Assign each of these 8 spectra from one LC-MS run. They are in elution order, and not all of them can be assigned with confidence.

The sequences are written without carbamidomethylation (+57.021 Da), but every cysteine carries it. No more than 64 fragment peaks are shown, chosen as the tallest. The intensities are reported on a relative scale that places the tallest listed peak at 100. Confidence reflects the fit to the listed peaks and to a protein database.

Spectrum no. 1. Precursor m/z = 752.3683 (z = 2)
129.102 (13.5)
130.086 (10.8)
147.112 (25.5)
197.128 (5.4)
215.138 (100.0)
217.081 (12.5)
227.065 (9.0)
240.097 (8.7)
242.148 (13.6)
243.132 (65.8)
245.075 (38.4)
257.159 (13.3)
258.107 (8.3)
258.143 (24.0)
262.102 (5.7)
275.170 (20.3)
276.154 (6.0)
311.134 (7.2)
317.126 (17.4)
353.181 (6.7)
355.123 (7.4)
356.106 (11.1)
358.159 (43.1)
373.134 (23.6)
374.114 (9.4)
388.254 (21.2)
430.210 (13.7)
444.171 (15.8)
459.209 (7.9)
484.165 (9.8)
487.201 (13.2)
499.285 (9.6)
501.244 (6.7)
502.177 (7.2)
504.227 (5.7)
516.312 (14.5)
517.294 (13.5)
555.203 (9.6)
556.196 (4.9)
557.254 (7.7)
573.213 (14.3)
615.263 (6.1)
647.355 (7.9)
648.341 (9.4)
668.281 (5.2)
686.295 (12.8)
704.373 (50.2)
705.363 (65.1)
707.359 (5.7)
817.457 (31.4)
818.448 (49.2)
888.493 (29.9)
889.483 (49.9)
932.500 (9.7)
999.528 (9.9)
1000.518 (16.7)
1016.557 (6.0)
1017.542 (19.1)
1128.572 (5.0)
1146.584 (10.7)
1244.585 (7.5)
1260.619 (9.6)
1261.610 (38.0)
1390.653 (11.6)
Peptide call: IEDEQALGMQ[+0.9840]LQK [good, 85%]
PTMs: deamidation on Q10
Identified fragments:
129.102 (13.5) <y1-H2O>
130.086 (10.8) <y1-NH3>
147.112 (25.5) <y1>
197.128 (5.4) <?>
215.138 (100.0) <a2>
217.081 (12.5) <internal ED-CO>
227.065 (9.0) <internal ED-H2O>
240.097 (8.7) <internal EQ-H2O>
242.148 (13.6) <internal LQ>
243.132 (65.8) <b2>
245.075 (38.4) <internal ED>
257.159 (13.3) <y2-H2O>
258.107 (8.3) <internal EQ>
258.143 (24.0) <y2-NH3>
262.102 (5.7) <?>
275.170 (20.3) <y2>
276.154 (6.0) <?>
311.134 (7.2) <?>
317.126 (17.4) <?>
353.181 (6.7) <y6++>
355.123 (7.4) <internal DEQ-H2O>
356.106 (11.1) <?>
358.159 (43.1) <b3>
373.134 (23.6) <internal DEQ>
374.114 (9.4) <?>
388.254 (21.2) <y3>
430.210 (13.7) <?>
444.171 (15.8) <internal DEQA>
459.209 (7.9) <a4>
484.165 (9.8) <?>
487.201 (13.2) <b4>
499.285 (9.6) <y4-H2O>
501.244 (6.7) <?>
502.177 (7.2) <internal EDEQ>
504.227 (5.7) <?>
516.312 (14.5) <?>
517.294 (13.5) <y4>
555.203 (9.6) <?>
556.196 (4.9) <?>
557.254 (7.7) <?>
573.213 (14.3) <?>
615.263 (6.1) <b5>
647.355 (7.9) <?>
648.341 (9.4) <y5>
668.281 (5.2) <b6-H2O>
686.295 (12.8) <b6>
704.373 (50.2) <?>
705.363 (65.1) <y6>
707.359 (5.7) <?>
817.457 (31.4) <?>
818.448 (49.2) <y7>
888.493 (29.9) <?>
889.483 (49.9) <y8>
932.500 (9.7) <?>
999.528 (9.9) <?>
1000.518 (16.7) <y9-NH3>
1016.557 (6.0) <?>
1017.542 (19.1) <y9>
1128.572 (5.0) <y10-H2O>
1146.584 (10.7) <y10>
1244.585 (7.5) <y11-NH3>
1260.619 (9.6) <?>
1261.610 (38.0) <y11>
1390.653 (11.6) <y12>

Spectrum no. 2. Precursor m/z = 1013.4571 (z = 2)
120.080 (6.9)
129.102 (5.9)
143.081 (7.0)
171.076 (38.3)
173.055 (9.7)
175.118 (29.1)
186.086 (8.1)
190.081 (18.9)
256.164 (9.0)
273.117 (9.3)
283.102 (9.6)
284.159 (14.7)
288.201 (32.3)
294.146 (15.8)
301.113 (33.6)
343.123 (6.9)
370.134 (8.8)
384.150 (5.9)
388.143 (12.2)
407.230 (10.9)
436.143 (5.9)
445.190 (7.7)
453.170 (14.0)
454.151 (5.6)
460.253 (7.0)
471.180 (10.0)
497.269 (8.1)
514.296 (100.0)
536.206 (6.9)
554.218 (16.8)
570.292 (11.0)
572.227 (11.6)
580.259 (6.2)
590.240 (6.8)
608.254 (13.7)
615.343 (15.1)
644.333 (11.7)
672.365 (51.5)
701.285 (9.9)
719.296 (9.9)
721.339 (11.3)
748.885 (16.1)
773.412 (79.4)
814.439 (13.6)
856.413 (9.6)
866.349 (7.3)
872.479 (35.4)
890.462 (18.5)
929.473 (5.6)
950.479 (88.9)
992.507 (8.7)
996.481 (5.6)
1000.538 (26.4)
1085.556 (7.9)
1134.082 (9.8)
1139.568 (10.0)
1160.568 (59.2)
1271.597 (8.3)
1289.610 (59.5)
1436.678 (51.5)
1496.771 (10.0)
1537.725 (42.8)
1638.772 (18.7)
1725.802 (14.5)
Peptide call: N[+0.9840]GQSTTFECQVTGTPEIR [firm, 98%]
PTMs: deamidation on N1
Identified fragments:
120.080 (6.9) <immonium F>
129.102 (5.9) <?>
143.081 (7.0) <?>
171.076 (38.3) <?>
173.055 (9.7) <b2>
175.118 (29.1) <y1>
186.086 (8.1) <internal GQ>
190.081 (18.9) <?>
256.164 (9.0) <?>
273.117 (9.3) <a3>
283.102 (9.6) <b3-H2O>
284.159 (14.7) <?>
288.201 (32.3) <y2>
294.146 (15.8) <?>
301.113 (33.6) <b3>
343.123 (6.9) <?>
370.134 (8.8) <b4-H2O>
384.150 (5.9) <?>
388.143 (12.2) <b4>
407.230 (10.9) <?>
436.143 (5.9) <?>
445.190 (7.7) <?>
453.170 (14.0) <?>
454.151 (5.6) <?>
460.253 (7.0) <?>
471.180 (10.0) <b5-H2O>
497.269 (8.1) <y4-NH3>
514.296 (100.0) <y4>
536.206 (6.9) <?>
554.218 (16.8) <?>
570.292 (11.0) <?>
572.227 (11.6) <b6-H2O>
580.259 (6.2) <?>
590.240 (6.8) <b6>
608.254 (13.7) <?>
615.343 (15.1) <y5>
644.333 (11.7) <?>
672.365 (51.5) <y6>
701.285 (9.9) <?>
719.296 (9.9) <b7-H2O>
721.339 (11.3) <?>
748.885 (16.1) <?>
773.412 (79.4) <y7>
814.439 (13.6) <?>
856.413 (9.6) <?>
866.349 (7.3) <b8>
872.479 (35.4) <y8>
890.462 (18.5) <?>
929.473 (5.6) <?>
950.479 (88.9) <?>
992.507 (8.7) <?>
996.481 (5.6) <?>
1000.538 (26.4) <y9>
1085.556 (7.9) <?>
1134.082 (9.8) <?>
1139.568 (10.0) <?>
1160.568 (59.2) <y10>
1271.597 (8.3) <y11-H2O>
1289.610 (59.5) <y11>
1436.678 (51.5) <y12>
1496.771 (10.0) <?>
1537.725 (42.8) <y13>
1638.772 (18.7) <y14>
1725.802 (14.5) <y15>

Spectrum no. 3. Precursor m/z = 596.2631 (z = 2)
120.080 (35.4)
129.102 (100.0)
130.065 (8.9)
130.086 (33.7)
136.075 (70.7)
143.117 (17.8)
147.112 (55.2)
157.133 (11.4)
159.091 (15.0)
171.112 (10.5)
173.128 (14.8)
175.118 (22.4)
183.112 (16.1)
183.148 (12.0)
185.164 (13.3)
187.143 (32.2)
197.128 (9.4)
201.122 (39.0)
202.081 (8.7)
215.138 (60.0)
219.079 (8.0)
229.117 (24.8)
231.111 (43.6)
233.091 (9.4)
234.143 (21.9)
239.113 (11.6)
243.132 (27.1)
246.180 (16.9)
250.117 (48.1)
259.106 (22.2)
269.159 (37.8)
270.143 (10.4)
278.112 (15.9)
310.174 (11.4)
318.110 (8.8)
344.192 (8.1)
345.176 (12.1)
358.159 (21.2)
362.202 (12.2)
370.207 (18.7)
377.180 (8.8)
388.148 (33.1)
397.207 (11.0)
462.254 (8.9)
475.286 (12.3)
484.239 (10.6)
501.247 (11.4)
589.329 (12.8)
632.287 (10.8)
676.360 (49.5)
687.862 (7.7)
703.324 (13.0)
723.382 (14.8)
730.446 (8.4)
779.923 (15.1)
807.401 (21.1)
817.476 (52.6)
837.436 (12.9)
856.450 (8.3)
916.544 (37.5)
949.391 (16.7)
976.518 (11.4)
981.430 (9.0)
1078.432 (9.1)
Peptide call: IEDMAMMTHL [tentative, 50%]; LEDMAMMTHL [tentative, 50%]
Mass alone cannot separate the I and L versions.
Identified fragments, assuming the first:
120.080 (35.4) <?>
129.102 (100.0) <?>
130.065 (8.9) <?>
130.086 (33.7) <?>
136.075 (70.7) <?>
143.117 (17.8) <?>
147.112 (55.2) <?>
157.133 (11.4) <?>
159.091 (15.0) <?>
171.112 (10.5) <?>
173.128 (14.8) <?>
175.118 (22.4) <?>
183.112 (16.1) <?>
183.148 (12.0) <?>
185.164 (13.3) <?>
187.143 (32.2) <?>
197.128 (9.4) <?>
201.122 (39.0) <?>
202.081 (8.7) <?>
215.138 (60.0) <a2>
219.079 (8.0) <?>
229.117 (24.8) <?>
231.111 (43.6) <?>
233.091 (9.4) <?>
234.143 (21.9) <?>
239.113 (11.6) <?>
243.132 (27.1) <b2>
246.180 (16.9) <?>
250.117 (48.1) <?>
259.106 (22.2) <?>
269.159 (37.8) <y2>
270.143 (10.4) <?>
278.112 (15.9) <?>
310.174 (11.4) <?>
318.110 (8.8) <?>
344.192 (8.1) <?>
345.176 (12.1) <?>
358.159 (21.2) <b3>
362.202 (12.2) <?>
370.207 (18.7) <y3>
377.180 (8.8) <?>
388.148 (33.1) <?>
397.207 (11.0) <?>
462.254 (8.9) <?>
475.286 (12.3) <?>
484.239 (10.6) <?>
501.247 (11.4) <y4>
589.329 (12.8) <?>
632.287 (10.8) <y5>
676.360 (49.5) <?>
687.862 (7.7) <?>
703.324 (13.0) <y6>
723.382 (14.8) <?>
730.446 (8.4) <?>
779.923 (15.1) <?>
807.401 (21.1) <?>
817.476 (52.6) <?>
837.436 (12.9) <?>
856.450 (8.3) <?>
916.544 (37.5) <?>
949.391 (16.7) <y8>
976.518 (11.4) <?>
981.430 (9.0) <?>
1078.432 (9.1) <y9>

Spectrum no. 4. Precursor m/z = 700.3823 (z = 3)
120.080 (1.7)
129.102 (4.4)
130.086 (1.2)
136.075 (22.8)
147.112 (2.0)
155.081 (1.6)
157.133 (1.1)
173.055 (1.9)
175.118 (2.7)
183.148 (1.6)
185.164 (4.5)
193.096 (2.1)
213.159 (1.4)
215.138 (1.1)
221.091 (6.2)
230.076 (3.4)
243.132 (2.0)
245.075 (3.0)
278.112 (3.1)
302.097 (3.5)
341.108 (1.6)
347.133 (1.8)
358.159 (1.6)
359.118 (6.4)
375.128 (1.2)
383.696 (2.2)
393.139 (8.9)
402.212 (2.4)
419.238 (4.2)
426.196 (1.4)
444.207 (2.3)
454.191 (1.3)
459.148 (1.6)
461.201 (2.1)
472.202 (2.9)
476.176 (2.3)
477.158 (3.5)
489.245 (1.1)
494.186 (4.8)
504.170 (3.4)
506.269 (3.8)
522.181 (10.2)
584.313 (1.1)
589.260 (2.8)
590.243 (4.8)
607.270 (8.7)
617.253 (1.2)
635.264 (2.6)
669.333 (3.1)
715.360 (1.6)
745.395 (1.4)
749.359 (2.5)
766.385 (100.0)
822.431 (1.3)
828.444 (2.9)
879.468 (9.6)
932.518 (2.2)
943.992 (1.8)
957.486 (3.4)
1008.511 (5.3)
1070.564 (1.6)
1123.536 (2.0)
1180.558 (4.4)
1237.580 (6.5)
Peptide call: VLDKPGPPAGPLEIN[-17.0265]GLTAEK [speculative, 35%]
Identified fragments:
120.080 (1.7) <?>
129.102 (4.4) <y1-H2O>
130.086 (1.2) <y1-NH3>
136.075 (22.8) <?>
147.112 (2.0) <y1>
155.081 (1.6) <?>
157.133 (1.1) <?>
173.055 (1.9) <?>
175.118 (2.7) <?>
183.148 (1.6) <?>
185.164 (4.5) <a2>
193.096 (2.1) <?>
213.159 (1.4) <b2>
215.138 (1.1) <?>
221.091 (6.2) <?>
230.076 (3.4) <?>
243.132 (2.0) <?>
245.075 (3.0) <?>
278.112 (3.1) <?>
302.097 (3.5) <?>
341.108 (1.6) <?>
347.133 (1.8) <?>
358.159 (1.6) <?>
359.118 (6.4) <?>
375.128 (1.2) <?>
383.696 (2.2) <?>
393.139 (8.9) <?>
402.212 (2.4) <?>
419.238 (4.2) <?>
426.196 (1.4) <?>
444.207 (2.3) <?>
454.191 (1.3) <?>
459.148 (1.6) <?>
461.201 (2.1) <?>
472.202 (2.9) <?>
476.176 (2.3) <?>
477.158 (3.5) <?>
489.245 (1.1) <?>
494.186 (4.8) <?>
504.170 (3.4) <?>
506.269 (3.8) <?>
522.181 (10.2) <?>
584.313 (1.1) <y11++>
589.260 (2.8) <?>
590.243 (4.8) <?>
607.270 (8.7) <?>
617.253 (1.2) <?>
635.264 (2.6) <?>
669.333 (3.1) <?>
715.360 (1.6) <y7>
745.395 (1.4) <y15++>
749.359 (2.5) <?>
766.385 (100.0) <?>
822.431 (1.3) <y17++>
828.444 (2.9) <y8>
879.468 (9.6) <?>
932.518 (2.2) <b10>
943.992 (1.8) <y19++>
957.486 (3.4) <y9>
1008.511 (5.3) <?>
1070.564 (1.6) <y10>
1123.536 (2.0) <?>
1180.558 (4.4) <?>
1237.580 (6.5) <?>

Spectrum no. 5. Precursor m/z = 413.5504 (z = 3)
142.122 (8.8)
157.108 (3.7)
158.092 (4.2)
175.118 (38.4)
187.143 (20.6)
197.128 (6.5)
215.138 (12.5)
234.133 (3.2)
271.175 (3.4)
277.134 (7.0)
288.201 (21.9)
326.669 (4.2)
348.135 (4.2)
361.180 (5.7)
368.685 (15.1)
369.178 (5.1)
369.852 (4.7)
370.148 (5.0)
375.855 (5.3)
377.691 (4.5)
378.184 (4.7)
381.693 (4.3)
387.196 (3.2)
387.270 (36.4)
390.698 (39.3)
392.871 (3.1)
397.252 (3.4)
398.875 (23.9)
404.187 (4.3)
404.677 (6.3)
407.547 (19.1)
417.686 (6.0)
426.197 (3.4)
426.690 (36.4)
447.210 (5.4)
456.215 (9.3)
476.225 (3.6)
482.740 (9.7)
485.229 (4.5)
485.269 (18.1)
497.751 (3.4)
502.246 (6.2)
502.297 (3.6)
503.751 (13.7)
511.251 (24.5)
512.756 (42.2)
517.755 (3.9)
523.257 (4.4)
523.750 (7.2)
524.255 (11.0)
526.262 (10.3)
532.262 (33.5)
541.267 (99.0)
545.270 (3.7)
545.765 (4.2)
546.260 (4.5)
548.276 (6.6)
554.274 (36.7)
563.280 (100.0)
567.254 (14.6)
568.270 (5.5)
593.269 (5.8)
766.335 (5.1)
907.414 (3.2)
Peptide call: ITLSQVGDVLR with a calcium ion in place of two protons (+37.947 Da) (unlocalised) [good, 90%]
Identified fragments:
142.122 (8.8) <?>
157.108 (3.7) <y1-H2O>
158.092 (4.2) <y1-NH3>
175.118 (38.4) <y1>
187.143 (20.6) <a2>
197.128 (6.5) <b2-H2O>
215.138 (12.5) <b2>
234.133 (3.2) <?>
271.175 (3.4) <y2-NH3>
277.134 (7.0) <?>
288.201 (21.9) <y2>
326.669 (4.2) <?>
348.135 (4.2) <?>
361.180 (5.7) <?>
368.685 (15.1) <?>
369.178 (5.1) <?>
369.852 (4.7) <?>
370.148 (5.0) <?>
375.855 (5.3) <y10+++>
377.691 (4.5) <?>
378.184 (4.7) <?>
381.693 (4.3) <?>
387.196 (3.2) <?>
387.270 (36.4) <y3>
390.698 (39.3) <?>
392.871 (3.1) <?>
397.252 (3.4) <?>
398.875 (23.9) <?>
404.187 (4.3) <y7-NH3++>
404.677 (6.3) <?>
407.547 (19.1) <parent-H2O+++>
417.686 (6.0) <?>
426.197 (3.4) <?>
426.690 (36.4) <?>
447.210 (5.4) <y8-H2O++>
456.215 (9.3) <y8++>
476.225 (3.6) <?>
482.740 (9.7) <?>
485.229 (4.5) <?>
485.269 (18.1) <?>
497.751 (3.4) <?>
502.246 (6.2) <?>
502.297 (3.6) <?>
503.751 (13.7) <y9-H2O++>
511.251 (24.5) <?>
512.756 (42.2) <y9++>
517.755 (3.9) <?>
523.257 (4.4) <?>
523.750 (7.2) <?>
524.255 (11.0) <?>
526.262 (10.3) <?>
532.262 (33.5) <?>
541.267 (99.0) <?>
545.270 (3.7) <?>
545.765 (4.2) <?>
546.260 (4.5) <?>
548.276 (6.6) <?>
554.274 (36.7) <y10-H2O++>
563.280 (100.0) <y10++>
567.254 (14.6) <?>
568.270 (5.5) <?>
593.269 (5.8) <?>
766.335 (5.1) <?>
907.414 (3.2) <?>

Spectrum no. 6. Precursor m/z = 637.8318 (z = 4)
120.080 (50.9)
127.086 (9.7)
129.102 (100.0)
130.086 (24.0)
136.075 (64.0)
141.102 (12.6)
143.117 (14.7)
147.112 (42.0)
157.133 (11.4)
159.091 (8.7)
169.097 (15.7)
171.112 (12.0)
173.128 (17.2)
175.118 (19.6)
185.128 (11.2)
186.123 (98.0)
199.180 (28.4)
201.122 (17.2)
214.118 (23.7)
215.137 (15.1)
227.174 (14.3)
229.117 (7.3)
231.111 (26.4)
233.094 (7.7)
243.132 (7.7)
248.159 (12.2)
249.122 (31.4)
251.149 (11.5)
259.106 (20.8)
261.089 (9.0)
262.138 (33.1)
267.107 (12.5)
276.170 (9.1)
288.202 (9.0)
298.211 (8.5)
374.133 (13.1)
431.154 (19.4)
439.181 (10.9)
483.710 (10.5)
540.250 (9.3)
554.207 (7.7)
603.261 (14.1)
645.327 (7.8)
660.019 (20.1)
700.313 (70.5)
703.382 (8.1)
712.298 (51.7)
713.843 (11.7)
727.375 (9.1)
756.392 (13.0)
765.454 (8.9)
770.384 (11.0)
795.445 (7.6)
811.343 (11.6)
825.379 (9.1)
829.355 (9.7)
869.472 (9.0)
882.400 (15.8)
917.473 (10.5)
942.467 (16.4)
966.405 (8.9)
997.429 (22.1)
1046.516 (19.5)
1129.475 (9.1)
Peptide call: NVFKKYEVLALLYHEPPEDDK via the M+1 peak [firm, 99%]
PTMs: none
Identified fragments:
120.080 (50.9) <immonium F>
127.086 (9.7) <?>
129.102 (100.0) <y1-H2O>
130.086 (24.0) <y1-NH3>
136.075 (64.0) <immonium Y>
141.102 (12.6) <?>
143.117 (14.7) <?>
147.112 (42.0) <y1>
157.133 (11.4) <?>
159.091 (8.7) <?>
169.097 (15.7) <?>
171.112 (12.0) <?>
173.128 (17.2) <?>
175.118 (19.6) <?>
185.128 (11.2) <?>
186.123 (98.0) <a2>
199.180 (28.4) <?>
201.122 (17.2) <?>
214.118 (23.7) <b2>
215.137 (15.1) <?>
227.174 (14.3) <?>
229.117 (7.3) <?>
231.111 (26.4) <?>
233.094 (7.7) <?>
243.132 (7.7) <?>
248.159 (12.2) <?>
249.122 (31.4) <?>
251.149 (11.5) <?>
259.106 (20.8) <?>
261.089 (9.0) <?>
262.138 (33.1) <y2>
267.107 (12.5) <?>
276.170 (9.1) <?>
288.202 (9.0) <?>
298.211 (8.5) <internal LAL>
374.133 (13.1) <?>
431.154 (19.4) <?>
439.181 (10.9) <internal PPED>
483.710 (10.5) <y8++>
540.250 (9.3) <?>
554.207 (7.7) <internal PPEDD>
603.261 (14.1) <y5>
645.327 (7.8) <?>
660.019 (20.1) <?>
700.313 (70.5) <y6>
703.382 (8.1) <?>
712.298 (51.7) <?>
713.843 (11.7) <y12++>
727.375 (9.1) <?>
756.392 (13.0) <?>
765.454 (8.9) <?>
770.384 (11.0) <y13++>
795.445 (7.6) <?>
811.343 (11.6) <y7-H2O>
825.379 (9.1) <?>
829.355 (9.7) <y7>
869.472 (9.0) <?>
882.400 (15.8) <?>
917.473 (10.5) <?>
942.467 (16.4) <?>
966.405 (8.9) <y8>
997.429 (22.1) <?>
1046.516 (19.5) <?>
1129.475 (9.1) <y9>

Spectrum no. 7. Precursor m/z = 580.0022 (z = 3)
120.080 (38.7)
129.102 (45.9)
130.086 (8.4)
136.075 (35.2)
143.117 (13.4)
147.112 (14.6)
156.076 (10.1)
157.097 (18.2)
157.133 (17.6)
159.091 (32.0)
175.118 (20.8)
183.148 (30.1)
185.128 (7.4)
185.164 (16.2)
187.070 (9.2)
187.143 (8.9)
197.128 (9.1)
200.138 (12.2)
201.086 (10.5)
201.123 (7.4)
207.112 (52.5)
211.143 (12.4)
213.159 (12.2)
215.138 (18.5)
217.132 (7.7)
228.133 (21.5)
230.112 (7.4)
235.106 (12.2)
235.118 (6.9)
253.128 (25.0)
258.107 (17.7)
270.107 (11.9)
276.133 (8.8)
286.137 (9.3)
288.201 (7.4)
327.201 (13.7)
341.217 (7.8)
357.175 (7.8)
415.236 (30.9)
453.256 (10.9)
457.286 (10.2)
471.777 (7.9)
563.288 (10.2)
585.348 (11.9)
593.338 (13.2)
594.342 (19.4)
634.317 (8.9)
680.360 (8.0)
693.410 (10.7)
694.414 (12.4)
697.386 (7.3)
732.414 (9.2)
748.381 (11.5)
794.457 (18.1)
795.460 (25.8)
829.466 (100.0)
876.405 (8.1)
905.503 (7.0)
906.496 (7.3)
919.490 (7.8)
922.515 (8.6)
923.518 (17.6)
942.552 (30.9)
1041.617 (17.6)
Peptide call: VGEALNLVIPFQGKPR [firm, 99%]
PTMs: none
Identified fragments:
120.080 (38.7) <immonium F>
129.102 (45.9) <a2>
130.086 (8.4) <?>
136.075 (35.2) <?>
143.117 (13.4) <?>
147.112 (14.6) <?>
156.076 (10.1) <?>
157.097 (18.2) <b2>
157.133 (17.6) <?>
159.091 (32.0) <?>
175.118 (20.8) <y1>
183.148 (30.1) <?>
185.128 (7.4) <?>
185.164 (16.2) <?>
187.070 (9.2) <?>
187.143 (8.9) <?>
197.128 (9.1) <?>
200.138 (12.2) <?>
201.086 (10.5) <?>
201.123 (7.4) <?>
207.112 (52.5) <?>
211.143 (12.4) <?>
213.159 (12.2) <?>
215.138 (18.5) <?>
217.132 (7.7) <?>
228.133 (21.5) <?>
230.112 (7.4) <?>
235.106 (12.2) <?>
235.118 (6.9) <?>
253.128 (25.0) <?>
258.107 (17.7) <internal GEA>
270.107 (11.9) <?>
276.133 (8.8) <?>
286.137 (9.3) <b3>
288.201 (7.4) <?>
327.201 (13.7) <internal NLV>
341.217 (7.8) <internal LNL>
357.175 (7.8) <b4>
415.236 (30.9) <y7++>
453.256 (10.9) <?>
457.286 (10.2) <y4>
471.777 (7.9) <y8++>
563.288 (10.2) <?>
585.348 (11.9) <y5>
593.338 (13.2) <?>
594.342 (19.4) <?>
634.317 (8.9) <?>
680.360 (8.0) <b7-NH3>
693.410 (10.7) <?>
694.414 (12.4) <?>
697.386 (7.3) <b7>
732.414 (9.2) <y6>
748.381 (11.5) <?>
794.457 (18.1) <?>
795.460 (25.8) <?>
829.466 (100.0) <y7>
876.405 (8.1) <?>
905.503 (7.0) <?>
906.496 (7.3) <?>
919.490 (7.8) <?>
922.515 (8.6) <?>
923.518 (17.6) <?>
942.552 (30.9) <y8>
1041.617 (17.6) <y9>

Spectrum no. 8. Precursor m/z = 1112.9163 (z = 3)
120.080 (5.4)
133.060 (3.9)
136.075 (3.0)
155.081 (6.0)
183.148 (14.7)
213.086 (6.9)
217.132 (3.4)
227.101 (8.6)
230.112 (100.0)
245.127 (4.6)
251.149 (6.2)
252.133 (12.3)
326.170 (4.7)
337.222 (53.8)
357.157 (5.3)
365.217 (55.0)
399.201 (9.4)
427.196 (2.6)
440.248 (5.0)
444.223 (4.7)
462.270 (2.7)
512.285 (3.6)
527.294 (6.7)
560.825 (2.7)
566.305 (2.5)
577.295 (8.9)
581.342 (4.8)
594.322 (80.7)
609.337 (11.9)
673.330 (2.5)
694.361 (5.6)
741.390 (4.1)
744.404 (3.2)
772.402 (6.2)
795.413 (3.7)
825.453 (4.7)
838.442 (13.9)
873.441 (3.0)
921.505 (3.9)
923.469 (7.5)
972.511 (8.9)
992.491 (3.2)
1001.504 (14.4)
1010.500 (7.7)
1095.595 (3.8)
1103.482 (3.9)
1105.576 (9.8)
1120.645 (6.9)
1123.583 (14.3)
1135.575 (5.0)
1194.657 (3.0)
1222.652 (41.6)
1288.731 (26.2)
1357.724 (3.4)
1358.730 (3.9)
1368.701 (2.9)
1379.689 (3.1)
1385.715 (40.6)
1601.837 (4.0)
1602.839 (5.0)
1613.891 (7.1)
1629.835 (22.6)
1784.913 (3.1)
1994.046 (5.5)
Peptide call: EPAFPELKPNLEPMQPEVPAPVVGLQPPASR via the M+2 peak [speculative, 35%]
Identified fragments:
120.080 (5.4) <immonium F>
133.060 (3.9) <?>
136.075 (3.0) <?>
155.081 (6.0) <?>
183.148 (14.7) <?>
213.086 (6.9) <?>
217.132 (3.4) <?>
227.101 (8.6) <b2>
230.112 (100.0) <?>
245.127 (4.6) <y2-NH3>
251.149 (6.2) <?>
252.133 (12.3) <?>
326.170 (4.7) <?>
337.222 (53.8) <?>
357.157 (5.3) <?>
365.217 (55.0) <?>
399.201 (9.4) <?>
427.196 (2.6) <b4-H2O>
440.248 (5.0) <?>
444.223 (4.7) <?>
462.270 (2.7) <?>
512.285 (3.6) <?>
527.294 (6.7) <y5>
560.825 (2.7) <y11++>
566.305 (2.5) <?>
577.295 (8.9) <?>
581.342 (4.8) <?>
594.322 (80.7) <?>
609.337 (11.9) <?>
673.330 (2.5) <?>
694.361 (5.6) <?>
741.390 (4.1) <?>
744.404 (3.2) <?>
772.402 (6.2) <?>
795.413 (3.7) <?>
825.453 (4.7) <y8>
838.442 (13.9) <?>
873.441 (3.0) <?>
921.505 (3.9) <?>
923.469 (7.5) <?>
972.511 (8.9) <?>
992.491 (3.2) <?>
1001.504 (14.4) <?>
1010.500 (7.7) <?>
1095.595 (3.8) <?>
1103.482 (3.9) <?>
1105.576 (9.8) <?>
1120.645 (6.9) <y11>
1123.583 (14.3) <b10>
1135.575 (5.0) <?>
1194.657 (3.0) <?>
1222.652 (41.6) <?>
1288.731 (26.2) <y13>
1357.724 (3.4) <?>
1358.730 (3.9) <?>
1368.701 (2.9) <?>
1379.689 (3.1) <?>
1385.715 (40.6) <?>
1601.837 (4.0) <?>
1602.839 (5.0) <?>
1613.891 (7.1) <y16>
1629.835 (22.6) <?>
1784.913 (3.1) <?>
1994.046 (5.5) <?>

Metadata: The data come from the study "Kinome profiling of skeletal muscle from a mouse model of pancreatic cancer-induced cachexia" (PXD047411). Source species: Mus musculus. The study examines how pancreatic cancer-induced cachexia changes the active kinome of skeletal muscle. Mice received orthotopic pancreatic cancer cells or a sham surgery. Quadriceps muscle was collected when tumour-bearing mice showed cachexia and was profiled by kinase inhibitor bead enrichment and LC-MS/MS. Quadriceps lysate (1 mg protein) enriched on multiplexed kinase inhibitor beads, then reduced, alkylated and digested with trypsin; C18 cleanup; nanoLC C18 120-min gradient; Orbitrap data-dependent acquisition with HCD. The proteins underwent trypsin digestion. Run on Q Exactive HF, fragmented with HCD.